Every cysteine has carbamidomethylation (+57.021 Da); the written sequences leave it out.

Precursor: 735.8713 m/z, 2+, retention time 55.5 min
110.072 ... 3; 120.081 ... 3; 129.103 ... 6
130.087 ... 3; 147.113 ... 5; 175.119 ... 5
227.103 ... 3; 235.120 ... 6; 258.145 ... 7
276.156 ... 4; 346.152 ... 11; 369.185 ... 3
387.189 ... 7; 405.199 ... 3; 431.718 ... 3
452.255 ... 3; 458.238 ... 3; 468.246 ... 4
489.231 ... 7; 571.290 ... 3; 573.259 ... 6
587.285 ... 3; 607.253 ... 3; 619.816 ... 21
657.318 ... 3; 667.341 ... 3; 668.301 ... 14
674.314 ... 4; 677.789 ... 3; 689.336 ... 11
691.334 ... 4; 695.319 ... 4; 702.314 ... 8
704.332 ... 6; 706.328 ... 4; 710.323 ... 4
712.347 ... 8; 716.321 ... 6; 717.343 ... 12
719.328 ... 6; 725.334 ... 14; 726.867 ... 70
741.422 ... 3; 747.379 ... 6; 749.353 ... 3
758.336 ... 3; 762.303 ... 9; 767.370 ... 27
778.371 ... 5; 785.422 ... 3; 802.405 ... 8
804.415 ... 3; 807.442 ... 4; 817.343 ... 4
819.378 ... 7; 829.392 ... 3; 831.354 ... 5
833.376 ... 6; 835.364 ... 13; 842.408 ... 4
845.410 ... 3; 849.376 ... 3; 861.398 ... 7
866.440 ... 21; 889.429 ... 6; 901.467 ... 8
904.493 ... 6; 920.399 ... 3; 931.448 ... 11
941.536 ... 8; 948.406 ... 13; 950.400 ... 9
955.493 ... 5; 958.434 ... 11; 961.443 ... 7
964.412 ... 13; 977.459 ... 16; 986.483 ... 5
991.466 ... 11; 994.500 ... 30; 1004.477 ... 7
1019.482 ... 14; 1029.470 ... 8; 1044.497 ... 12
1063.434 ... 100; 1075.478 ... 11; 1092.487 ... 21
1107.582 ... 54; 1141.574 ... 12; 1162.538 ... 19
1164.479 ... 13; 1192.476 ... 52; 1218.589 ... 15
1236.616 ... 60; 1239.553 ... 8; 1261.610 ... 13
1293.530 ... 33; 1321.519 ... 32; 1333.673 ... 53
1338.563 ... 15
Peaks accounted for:
ion	m/z
y1	175.119
y6	668.301
y7	767.370
y8	866.440
y9	994.500
y10	1107.582
y11	1236.616
y12	1333.673
y12^2	667.341
b2	235.120
y7-18	749.353
b3-18	346.152
precursor-18^2	726.867
PEIQ internal	468.246
imm(H)	110.072
Hits:
1. HPEIQVVGSGYER (prob. 99%)
PTMs: none
Theoretical neutral mass: 1469.7263 Da
Precursor error: +1.2 ppm
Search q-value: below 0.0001
Observed mass: 1469.728 Da
Order not shown by the fragments: G8-E12

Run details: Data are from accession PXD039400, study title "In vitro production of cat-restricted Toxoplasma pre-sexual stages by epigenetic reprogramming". Species in the dataset: Homo sapiens and Toxoplasma gondii RH. The sample: strain: RH AP2XII-1 mAID / AP2XI-2 mAID; material: infected human foreskin fibroblast cells; genotype: AP2XII-1 and AP2XI-2 conditional double knockdown (auxin-inducible degron); treatment: indole-3-acetic acid (AP2 depletion); time: 48 h; medium: DMEM with 10% fetal bovine serum. The proteins underwent trypsin digestion. Run on Q Exactive HF.